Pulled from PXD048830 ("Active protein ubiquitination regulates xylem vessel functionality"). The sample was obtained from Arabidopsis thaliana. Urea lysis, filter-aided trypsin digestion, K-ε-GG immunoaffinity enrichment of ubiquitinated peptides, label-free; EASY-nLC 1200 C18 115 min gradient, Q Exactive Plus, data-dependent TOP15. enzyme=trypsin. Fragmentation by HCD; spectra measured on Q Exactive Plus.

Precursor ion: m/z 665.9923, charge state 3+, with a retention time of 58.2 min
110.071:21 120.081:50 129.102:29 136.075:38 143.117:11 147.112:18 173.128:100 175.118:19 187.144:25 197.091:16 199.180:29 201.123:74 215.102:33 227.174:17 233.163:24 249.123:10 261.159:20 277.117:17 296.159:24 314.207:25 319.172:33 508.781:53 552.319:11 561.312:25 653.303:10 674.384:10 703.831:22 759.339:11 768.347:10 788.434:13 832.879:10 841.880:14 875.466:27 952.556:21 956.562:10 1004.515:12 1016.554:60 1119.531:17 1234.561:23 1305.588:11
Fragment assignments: 120.081 = imm(F) | 173.128 = a2 | 175.118 = y1 | 199.180 = internal LL-28 | 201.123 = b2 | 227.174 = internal LL | 233.163 = internal LF-28 | 249.123 = internal FE-28 | 261.159 = internal LF | 277.117 = internal FE | 314.207 = b3 | 319.172 = y3 | 561.312 = y4 | 653.303 = y11^2 | 703.831 = y12^2 | 759.339 = y13-18^2 | 768.347 = y13^2 | 788.434 = y6 | 832.879 = y14-18^2 | 841.880 = y14^2 | 875.466 = y7 | 1004.515 = y8 | 1119.531 = y9 | 1234.561 = y10 | 1305.588 = y11
Potential peptides: {"SLLFETADDESNIK(gg)GSR": "99%"}
Modified residues: a diglycine remnant of ubiquitin on K14 | Monoisotopic mass: 1994.9545 Da | Precursor mass error: +0.3 ppm | Bond coverage: 13 of 16 | Precursor neutral mass: 1994.955 Da | Stretches of unproven order: S1-L2, N12-I13, G15-S16